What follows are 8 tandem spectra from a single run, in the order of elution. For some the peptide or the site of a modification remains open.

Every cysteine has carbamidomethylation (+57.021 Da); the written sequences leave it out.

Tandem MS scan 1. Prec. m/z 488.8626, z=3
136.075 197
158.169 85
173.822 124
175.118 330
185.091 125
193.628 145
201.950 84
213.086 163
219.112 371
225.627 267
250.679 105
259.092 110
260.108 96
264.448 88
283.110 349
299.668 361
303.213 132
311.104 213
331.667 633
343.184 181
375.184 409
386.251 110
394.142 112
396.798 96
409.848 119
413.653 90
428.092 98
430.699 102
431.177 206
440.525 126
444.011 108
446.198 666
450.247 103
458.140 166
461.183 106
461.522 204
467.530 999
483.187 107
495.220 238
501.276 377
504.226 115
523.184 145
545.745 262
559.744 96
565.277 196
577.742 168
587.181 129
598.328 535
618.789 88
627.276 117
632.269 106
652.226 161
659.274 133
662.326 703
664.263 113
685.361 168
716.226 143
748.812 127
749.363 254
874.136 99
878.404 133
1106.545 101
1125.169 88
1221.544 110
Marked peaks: 175.12 [y1], 303.21 [y2], 450.25 [y3], 225.63 [y3++], 565.28 [y4], 662.33 [y5], 331.67 [y5++], 749.36 [y6], 375.18 [y6++], 878.40 [y7], 504.23 [y8++], 458.14 [b3], 587.18 [b4], 716.23 [b5], 386.25 [y3-CH4SO], 193.63 [y3-CH4SO++], 501.28 [y4-CH4SO], 598.33 [y5-CH4SO], 299.67 [y5-CH4SO++], 685.36 [y6-CH4SO], 343.18 [y6-CH4SO++], 430.70 [y7-H2O++], 495.22 [y8-H2O++], 467.53 [precursor-CH4SO+++], 483.19 [precursor-NH3+++], 136.08 [imm(Y)]
Suggested sequence: MYM[Dioxidation]EESPDM[Oxidation]KR
Conf.: 0.50
Next best: M[Dioxidation]YMEESPDM[Oxidation]KR, probability 0.35
Localization is not certain.

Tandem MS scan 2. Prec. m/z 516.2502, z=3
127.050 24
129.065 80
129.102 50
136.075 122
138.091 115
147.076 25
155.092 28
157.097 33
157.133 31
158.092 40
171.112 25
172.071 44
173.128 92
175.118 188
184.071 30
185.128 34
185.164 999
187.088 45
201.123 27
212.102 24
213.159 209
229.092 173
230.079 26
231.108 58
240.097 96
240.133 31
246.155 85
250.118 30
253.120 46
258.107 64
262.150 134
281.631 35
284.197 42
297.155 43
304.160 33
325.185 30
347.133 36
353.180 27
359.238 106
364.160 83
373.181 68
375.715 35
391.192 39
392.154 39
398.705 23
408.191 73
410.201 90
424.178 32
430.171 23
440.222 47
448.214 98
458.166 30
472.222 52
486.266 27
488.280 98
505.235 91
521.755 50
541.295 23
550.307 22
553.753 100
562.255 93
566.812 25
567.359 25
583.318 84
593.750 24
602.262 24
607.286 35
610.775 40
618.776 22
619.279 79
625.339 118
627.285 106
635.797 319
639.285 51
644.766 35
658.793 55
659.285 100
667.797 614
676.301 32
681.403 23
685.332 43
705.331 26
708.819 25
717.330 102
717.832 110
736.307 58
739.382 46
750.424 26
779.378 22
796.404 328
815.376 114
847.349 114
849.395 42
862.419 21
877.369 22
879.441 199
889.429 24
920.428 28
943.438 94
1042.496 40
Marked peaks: 175.12 [y1], 246.16 [y2], 359.24 [y3], 488.28 [y4], 625.34 [y5], 739.38 [y6], 796.40 [y7], 398.71 [y7++], 943.44 [y8], 472.22 [y8++], 553.75 [y9++], 610.78 [y10++], 639.29 [y11++], 667.80 [y12++], 717.33 [y13++], 213.16 [b2], 158.09 [y1-NH3], 779.38 [y7-NH3], 879.44 [y8-CH4SO], 440.22 [y8-CH4SO++], 1042.50 [y9-CH4SO], 521.76 [y9-CH4SO++], 602.26 [y10-NH3++], 607.29 [y11-CH4SO++], 635.80 [y12-CH4SO++], 658.79 [y12-H2O++], 659.29 [y12-NH3++], 685.33 [y13-CH4SO++], 708.82 [y13-NH3++], 185.16 [a2], 129.10 [VG-CO internal], 157.10 [VG internal], 157.13 [LA-CO internal], 172.07 [GN internal], 185.13 [LA internal], 229.09 [GGN internal], 392.15 [GGNY internal], 136.08 [imm(Y)], 717.83 [y13++ M+1]
Suggested sequence: LVGGNYM[Oxidation]GNHELAR
Conf.: 0.99

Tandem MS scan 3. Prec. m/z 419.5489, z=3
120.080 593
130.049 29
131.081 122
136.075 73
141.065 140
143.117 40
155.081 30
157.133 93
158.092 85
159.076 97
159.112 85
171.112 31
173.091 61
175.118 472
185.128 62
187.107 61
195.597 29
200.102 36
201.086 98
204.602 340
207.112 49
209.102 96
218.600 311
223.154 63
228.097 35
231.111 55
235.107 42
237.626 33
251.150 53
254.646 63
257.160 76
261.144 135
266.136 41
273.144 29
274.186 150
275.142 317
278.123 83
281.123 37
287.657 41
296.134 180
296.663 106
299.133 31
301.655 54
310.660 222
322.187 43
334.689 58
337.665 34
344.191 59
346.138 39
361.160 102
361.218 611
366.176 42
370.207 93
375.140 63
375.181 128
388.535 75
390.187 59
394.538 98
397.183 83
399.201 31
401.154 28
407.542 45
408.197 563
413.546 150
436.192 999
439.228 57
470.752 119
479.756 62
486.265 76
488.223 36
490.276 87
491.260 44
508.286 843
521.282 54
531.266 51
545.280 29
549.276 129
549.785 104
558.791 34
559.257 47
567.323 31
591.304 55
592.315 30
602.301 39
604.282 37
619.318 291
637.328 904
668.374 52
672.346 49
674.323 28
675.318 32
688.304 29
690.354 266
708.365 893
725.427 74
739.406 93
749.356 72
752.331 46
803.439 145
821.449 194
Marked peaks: 175.12 [y1], 274.19 [y2], 361.22 [y3], 508.29 [y4], 254.65 [y4++], 637.33 [y5], 708.37 [y6], 821.45 [y7], 479.76 [y8++], 549.79 [y10++], 159.08 [b2], 228.10 [b3], 299.13 [b4], 436.19 [b5], 218.60 [b5++], 549.28 [b6], 275.14 [b6++], 310.66 [b7++], 749.36 [b8], 375.18 [b8++], 158.09 [y1-NH3], 257.16 [y2-NH3], 344.19 [y3-NH3], 490.28 [y4-H2O], 491.26 [y4-NH3], 619.32 [y5-H2O], 690.35 [y6-H2O], 803.44 [y7-H2O], 470.75 [y8-H2O++], 591.30 [y11-H2O++], 141.07 [b2-H2O], 281.12 [b4-H2O], 531.27 [b6-H2O], 266.14 [b6-H2O++], 602.30 [b7-H2O], 301.66 [b7-H2O++], 366.18 [b8-H2O++], 131.08 [a2], 200.10 [a3], 408.20 [a5], 521.28 [a6], 413.55 [precursor-H2O+++], 157.13 [LA-CO internal], 159.11 [SV-CO internal], 173.09 [AE-CO internal], 185.13 [LA internal], 187.11 [SV internal], 201.09 [AE internal], 207.11 [FS-CO internal], 209.10 [AH internal], 223.15 [HL-CO internal], 235.11 [FS internal], 251.15 [HL internal], 278.12 [S[Dehydrated]AH internal], 322.19 [AHL internal], 120.08 [imm(F)]
Suggested sequence: GTS[Dehydrated]AHLAEFSVR
Conf.: 0.70
Next best: GT[Dehydrated]SAHLAEFSVR, probability 0.15; another sequence or form, probability 0.15
Localization is not certain.

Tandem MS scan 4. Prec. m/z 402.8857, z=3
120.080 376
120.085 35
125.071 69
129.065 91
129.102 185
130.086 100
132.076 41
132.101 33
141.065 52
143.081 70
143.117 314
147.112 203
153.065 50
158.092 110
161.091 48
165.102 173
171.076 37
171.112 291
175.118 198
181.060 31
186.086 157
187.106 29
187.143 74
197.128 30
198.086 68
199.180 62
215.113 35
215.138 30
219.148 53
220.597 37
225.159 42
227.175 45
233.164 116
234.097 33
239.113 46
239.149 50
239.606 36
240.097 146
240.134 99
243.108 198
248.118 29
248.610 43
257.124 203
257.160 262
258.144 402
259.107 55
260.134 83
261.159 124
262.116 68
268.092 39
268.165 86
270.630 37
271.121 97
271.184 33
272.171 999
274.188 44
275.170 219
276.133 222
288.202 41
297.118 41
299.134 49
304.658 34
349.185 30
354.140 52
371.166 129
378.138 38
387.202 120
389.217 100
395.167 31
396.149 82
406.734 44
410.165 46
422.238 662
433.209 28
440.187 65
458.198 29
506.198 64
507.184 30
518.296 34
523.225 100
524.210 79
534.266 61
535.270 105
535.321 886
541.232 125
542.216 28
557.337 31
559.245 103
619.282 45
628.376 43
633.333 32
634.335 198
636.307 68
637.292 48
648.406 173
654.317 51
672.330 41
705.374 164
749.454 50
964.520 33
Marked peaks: 147.11 [y1], 275.17 [y2], 422.24 [y3], 535.32 [y4], 268.17 [y4++], 648.41 [y5], 749.45 [y6], 243.11 [b3], 371.17 [b4], 458.20 [b5], 559.25 [b6], 672.33 [b7], 129.10 [y1-H2O], 130.09 [y1-NH3], 257.16 [y2-H2O], 258.14 [y2-NH3], 518.30 [y4-NH3], 354.14 [b4-NH3], 440.19 [b5-H2O], 541.23 [b6-H2O], 542.22 [b6-NH3], 654.32 [b7-H2O], 215.11 [a3], 389.22 [LFQ internal], 120.08 [imm(F)]
Suggested sequence: GGQQSTILFQK
Conf.: 0.99

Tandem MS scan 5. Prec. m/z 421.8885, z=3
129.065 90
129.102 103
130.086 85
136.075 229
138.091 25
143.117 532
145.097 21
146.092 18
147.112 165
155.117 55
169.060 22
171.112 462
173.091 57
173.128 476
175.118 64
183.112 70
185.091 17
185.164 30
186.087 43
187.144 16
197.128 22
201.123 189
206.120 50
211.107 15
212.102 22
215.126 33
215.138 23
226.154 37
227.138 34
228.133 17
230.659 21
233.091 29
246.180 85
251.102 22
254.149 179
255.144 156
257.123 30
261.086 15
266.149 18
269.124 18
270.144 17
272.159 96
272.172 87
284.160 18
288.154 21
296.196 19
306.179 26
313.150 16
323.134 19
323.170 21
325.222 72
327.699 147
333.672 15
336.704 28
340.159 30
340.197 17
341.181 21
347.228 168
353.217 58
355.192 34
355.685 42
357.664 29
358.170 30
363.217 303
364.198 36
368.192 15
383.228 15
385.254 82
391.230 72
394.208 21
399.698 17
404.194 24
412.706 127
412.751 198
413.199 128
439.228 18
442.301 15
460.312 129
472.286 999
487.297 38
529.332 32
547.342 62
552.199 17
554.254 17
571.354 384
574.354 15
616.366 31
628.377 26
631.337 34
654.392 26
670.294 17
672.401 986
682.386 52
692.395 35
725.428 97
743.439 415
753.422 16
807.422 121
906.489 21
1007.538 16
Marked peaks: 147.11 [y1], 246.18 [y2], 347.23 [y3], 460.31 [y4], 230.66 [y4++], 547.34 [y5], 807.42 [y7], 906.49 [y8], 1007.54 [y9], 129.07 [b2], 257.12 [b3], 358.17 [b4], 554.25 [b6], 129.10 [y1-H2O], 130.09 [y1-NH3], 442.30 [y4-H2O], 529.33 [y5-H2O], 692.40 [y6-H2O], 340.16 [b4-H2O], 439.23 [b5-H2O], 136.08 [imm(Y)]
Suggested sequence: AGQTVD[Dehydrated]YSITVK
Conf.: 0.80
Next best: another sequence or form, probability 0.20

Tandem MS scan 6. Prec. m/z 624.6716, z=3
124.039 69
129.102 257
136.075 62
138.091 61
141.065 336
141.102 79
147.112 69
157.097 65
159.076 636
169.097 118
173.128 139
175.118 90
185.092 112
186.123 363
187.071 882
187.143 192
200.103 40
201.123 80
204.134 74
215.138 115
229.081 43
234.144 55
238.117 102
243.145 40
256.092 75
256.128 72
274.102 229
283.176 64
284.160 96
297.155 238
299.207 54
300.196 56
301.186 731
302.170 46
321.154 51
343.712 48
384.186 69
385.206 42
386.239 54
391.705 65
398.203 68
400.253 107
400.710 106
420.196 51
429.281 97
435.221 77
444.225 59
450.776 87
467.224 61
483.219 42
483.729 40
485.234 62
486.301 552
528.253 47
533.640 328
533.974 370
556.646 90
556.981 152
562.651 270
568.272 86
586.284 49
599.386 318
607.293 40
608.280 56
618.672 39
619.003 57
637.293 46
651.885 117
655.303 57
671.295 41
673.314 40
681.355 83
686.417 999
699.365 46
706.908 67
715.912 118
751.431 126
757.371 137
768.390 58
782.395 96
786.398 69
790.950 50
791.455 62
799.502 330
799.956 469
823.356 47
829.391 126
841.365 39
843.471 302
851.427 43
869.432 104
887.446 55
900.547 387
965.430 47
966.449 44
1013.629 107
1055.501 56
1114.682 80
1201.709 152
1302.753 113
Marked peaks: 147.11 [y1], 204.13 [y2], 301.19 [y3], 429.28 [y4], 486.30 [y5], 599.39 [y6], 300.20 [y6++], 686.42 [y7], 343.71 [y7++], 799.50 [y8], 400.25 [y8++], 900.55 [y9], 450.78 [y9++], 1013.63 [y10], 1114.68 [y11], 1201.71 [y12], 1302.75 [y13], 651.89 [y13++], 715.91 [y14++], 751.43 [y15++], 799.96 [y16++], 533.64 [y16+++], 843.47 [y17++], 562.65 [y17+++], 187.07 [b2], 274.10 [b3], 671.30 [b7], 129.10 [y1-H2O], 186.12 [y2-H2O], 283.18 [y3-H2O], 284.16 [y3-NH3], 706.91 [y14-H2O++], 790.95 [y16-H2O++], 256.09 [b3-H2O], 841.37 [b9-H2O], 1055.50 [b11-H2O], 159.08 [a2], 618.67 [precursor-H2O+++], 141.10 [PA-CO internal], 157.10 [SP-CO internal], 169.10 [PA internal], 173.13 [IS-CO internal], 185.09 [SP internal], 187.14 [TI-CO internal], 200.10 [AQ internal], 201.12 [IS internal], 215.14 [TI internal], 238.12 [SPA-H2O internal], 256.13 [SPA internal], 297.16 [PAQ internal], 299.21 [IGK internal], 302.17 [STI internal], 384.19 [SPAQ internal], 386.24 [SIGK internal], 398.20 [PAQT internal], 485.23 [PAQTS internal], 586.28 [PAQTST internal], 533.97 [y16+++ M+1], 619.00 [precursor-H2O+++ M+1], 791.46 [y16-H2O++ M+1]
Suggested sequence: GESPAQTSTITISIGKPGK
Conf.: 0.99

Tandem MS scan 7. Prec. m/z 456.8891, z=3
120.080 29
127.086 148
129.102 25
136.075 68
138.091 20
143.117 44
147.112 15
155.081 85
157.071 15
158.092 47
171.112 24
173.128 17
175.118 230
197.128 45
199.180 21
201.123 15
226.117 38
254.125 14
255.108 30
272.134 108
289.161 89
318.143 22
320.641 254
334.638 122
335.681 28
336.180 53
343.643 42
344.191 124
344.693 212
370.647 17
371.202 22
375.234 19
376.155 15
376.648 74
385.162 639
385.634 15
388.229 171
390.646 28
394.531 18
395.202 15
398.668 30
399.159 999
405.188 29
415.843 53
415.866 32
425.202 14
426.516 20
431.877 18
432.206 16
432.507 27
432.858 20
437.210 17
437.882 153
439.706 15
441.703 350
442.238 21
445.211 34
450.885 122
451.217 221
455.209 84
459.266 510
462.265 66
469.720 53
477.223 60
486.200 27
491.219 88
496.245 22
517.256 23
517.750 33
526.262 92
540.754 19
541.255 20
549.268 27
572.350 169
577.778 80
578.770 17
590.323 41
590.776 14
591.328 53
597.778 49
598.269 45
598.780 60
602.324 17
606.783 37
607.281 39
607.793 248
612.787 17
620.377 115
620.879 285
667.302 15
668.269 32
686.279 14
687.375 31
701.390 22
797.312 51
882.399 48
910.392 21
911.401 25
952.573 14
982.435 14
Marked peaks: nothing assigned
Suggested sequence: not identified

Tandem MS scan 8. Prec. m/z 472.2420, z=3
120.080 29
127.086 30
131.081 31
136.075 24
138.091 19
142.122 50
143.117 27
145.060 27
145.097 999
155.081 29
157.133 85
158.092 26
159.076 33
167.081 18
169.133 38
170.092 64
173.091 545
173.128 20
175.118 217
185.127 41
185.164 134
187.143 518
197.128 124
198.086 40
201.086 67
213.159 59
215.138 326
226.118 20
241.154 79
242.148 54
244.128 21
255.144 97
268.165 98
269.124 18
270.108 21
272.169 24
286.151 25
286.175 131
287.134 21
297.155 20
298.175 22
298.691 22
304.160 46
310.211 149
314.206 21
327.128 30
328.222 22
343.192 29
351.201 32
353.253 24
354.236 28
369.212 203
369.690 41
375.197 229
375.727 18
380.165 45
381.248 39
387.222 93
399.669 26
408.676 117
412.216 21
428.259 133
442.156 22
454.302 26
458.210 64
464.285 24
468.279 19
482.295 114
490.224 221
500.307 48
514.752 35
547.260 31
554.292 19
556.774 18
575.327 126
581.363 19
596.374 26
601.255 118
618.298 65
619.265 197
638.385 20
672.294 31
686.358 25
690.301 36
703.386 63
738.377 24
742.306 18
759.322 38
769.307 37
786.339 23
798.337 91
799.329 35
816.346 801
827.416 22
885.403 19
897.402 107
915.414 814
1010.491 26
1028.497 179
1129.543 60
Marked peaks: 175.12 [y1], 304.16 [y2], 375.20 [y3], 490.22 [y4], 619.27 [y5], 690.30 [y6], 759.32 [y7], 380.17 [y7++], 816.35 [y8], 408.68 [y8++], 915.41 [y9], 458.21 [y9++], 1028.50 [y10], 514.75 [y10++], 1129.54 [y11], 173.09 [b2], 286.18 [b3], 387.22 [b4], 500.31 [b5], 158.09 [y1-NH3], 286.15 [y2-H2O], 287.13 [y2-NH3], 601.26 [y5-H2O], 672.29 [y6-H2O], 798.34 [y8-H2O], 399.67 [y8-H2O++], 897.40 [y9-H2O], 1010.49 [y10-H2O], 155.08 [b2-H2O], 268.17 [b3-H2O], 369.21 [b4-H2O], 482.30 [b5-H2O], 581.36 [b6-H2O], 638.39 [b7-H2O], 145.10 [a2], 157.13 [AL-CO internal], 185.13 [AL internal], 185.16 [IV-CO internal], 187.14 [LT-CO internal], 197.13 [LT-H2O internal], 198.09 [GS[Dehydrated]A internal], 201.09 [AE internal], 213.16 [IV internal], 215.14 [LT internal], 226.12 [VGS[Dehydrated] internal], 270.11 [S[Dehydrated]AE internal], 297.16 [VGS[Dehydrated]A internal], 310.21 [LTI-H2O internal], 314.21 [TIV internal], 327.13 [GS[Dehydrated]AE internal], 328.22 [LTI internal]
Suggested sequence: TALTIVGS[Dehydrated]AEDAER
Conf.: 0.90

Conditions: Sample source (organism): Nitrososphaera viennensis EN76. The study investigates the subunit composition and structure of the archaeal ammonia monooxygenase (AMO) complex. This dataset holds the in-gel DSSO cross-linking of the AMO band cut from a blue-native PAGE gel of Nitrososphaera viennensis membrane extracts, one sample measured with and without FAIMS at several compensation voltages. Conditions of this sample: strain: EN76; material: membrane protein complex (ammonia monooxygenase band); treatment: DSSO cross-linking; medium: freshwater medium with ammonium chloride and pyruvate, continuous culture; extract: DDM membrane extract, BN-PAGE band 7. The sample was digested using trypsin. Acquisition details: instrument Q Exactive HF, fragmentation HCD.